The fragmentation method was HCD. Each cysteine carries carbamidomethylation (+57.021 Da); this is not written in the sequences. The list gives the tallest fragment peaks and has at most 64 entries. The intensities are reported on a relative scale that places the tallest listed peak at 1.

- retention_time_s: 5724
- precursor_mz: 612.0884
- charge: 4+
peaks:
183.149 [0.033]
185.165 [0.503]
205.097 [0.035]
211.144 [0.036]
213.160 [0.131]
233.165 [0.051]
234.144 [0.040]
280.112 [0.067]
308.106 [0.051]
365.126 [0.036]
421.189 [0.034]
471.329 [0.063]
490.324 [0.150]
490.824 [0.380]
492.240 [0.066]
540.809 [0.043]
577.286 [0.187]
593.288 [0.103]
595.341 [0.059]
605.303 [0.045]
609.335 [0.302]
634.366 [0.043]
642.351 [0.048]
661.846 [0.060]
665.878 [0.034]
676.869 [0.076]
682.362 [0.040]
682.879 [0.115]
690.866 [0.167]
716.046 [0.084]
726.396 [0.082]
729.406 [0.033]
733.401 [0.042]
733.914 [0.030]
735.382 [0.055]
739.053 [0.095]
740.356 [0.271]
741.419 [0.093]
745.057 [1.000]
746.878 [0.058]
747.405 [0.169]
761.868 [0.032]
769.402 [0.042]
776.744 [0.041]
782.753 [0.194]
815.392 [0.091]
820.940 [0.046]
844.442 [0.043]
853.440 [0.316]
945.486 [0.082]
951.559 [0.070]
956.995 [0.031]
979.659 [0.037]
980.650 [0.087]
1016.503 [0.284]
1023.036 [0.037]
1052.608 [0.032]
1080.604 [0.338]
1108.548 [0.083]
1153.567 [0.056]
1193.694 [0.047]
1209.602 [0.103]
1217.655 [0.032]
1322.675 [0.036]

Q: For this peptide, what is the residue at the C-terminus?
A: Lysine, K.

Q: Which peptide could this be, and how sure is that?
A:
1. VISTVTRPVPLEHYLFTGNSSK	0.99

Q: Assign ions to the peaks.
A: {"183.149": "int(PL-CO)", "185.165": "a2", "211.144": "int(PL)", "213.160": "b2", "234.144": "y2", "492.240": "y5", "577.286": "y10^2", "593.288": "y6", "682.362": "y18^3", "716.046": "y19^3", "740.356": "y7", "745.057": "y20^3", "746.878": "y13^2", "782.753": "y21^3", "853.440": "y8", "1016.503": "y9", "1023.036": "y18^2", "1153.567": "y10"}

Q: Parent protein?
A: Superkiller complex protein 2 (SKIC2, Q15477), residues 477 to 498.